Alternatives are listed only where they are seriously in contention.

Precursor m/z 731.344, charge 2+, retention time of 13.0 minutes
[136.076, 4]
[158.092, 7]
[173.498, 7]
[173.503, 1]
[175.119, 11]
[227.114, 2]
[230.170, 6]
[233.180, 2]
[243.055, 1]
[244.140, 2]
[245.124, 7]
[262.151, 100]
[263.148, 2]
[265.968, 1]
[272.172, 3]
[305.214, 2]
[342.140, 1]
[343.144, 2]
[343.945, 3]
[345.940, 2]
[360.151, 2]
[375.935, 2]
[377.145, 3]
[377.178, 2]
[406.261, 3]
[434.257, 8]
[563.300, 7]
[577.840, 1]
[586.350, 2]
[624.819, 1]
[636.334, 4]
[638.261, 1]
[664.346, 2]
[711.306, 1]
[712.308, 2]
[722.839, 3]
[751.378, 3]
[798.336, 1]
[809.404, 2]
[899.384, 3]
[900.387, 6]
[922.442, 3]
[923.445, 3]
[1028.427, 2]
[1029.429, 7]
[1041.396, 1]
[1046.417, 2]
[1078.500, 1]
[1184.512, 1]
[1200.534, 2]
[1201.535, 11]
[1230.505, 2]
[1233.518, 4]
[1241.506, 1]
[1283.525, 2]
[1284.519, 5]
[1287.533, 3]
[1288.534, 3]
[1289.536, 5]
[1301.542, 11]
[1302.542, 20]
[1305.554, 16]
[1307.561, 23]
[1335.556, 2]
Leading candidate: [TMTpro]-EETSGNYDSR (confidence 99%)
Elemental formula: C53[13C]7H93N15[15N]2O25
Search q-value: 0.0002
Assigned peaks: 136.08 = imm. Y, 158.09 = y1-NH3, 175.12 = y1, 244.14 = y2-H2O, 245.12 = y2-NH3, 262.15 = y2, 305.21 = cleaved tag, 360.15 = y3-NH3, 377.18 = y3, 406.26 = a1, 434.26 = b1, 563.30 = b2, 664.35 = b3, 711.31 = y6, 751.38 = b4, 798.34 = y7, 899.38 = y8, 922.44 = b6, 923.45 = b6 isotope, 1028.43 = y9, 1200.53 = b8

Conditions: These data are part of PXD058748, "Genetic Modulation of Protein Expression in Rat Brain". Sample species: Rattus norvegicus. Conditions of this sample: material: whole brain. Digestion of the proteins employed trypsin. For these measurements the instrument was Orbitrap Fusion and fragmentation was done by HCD.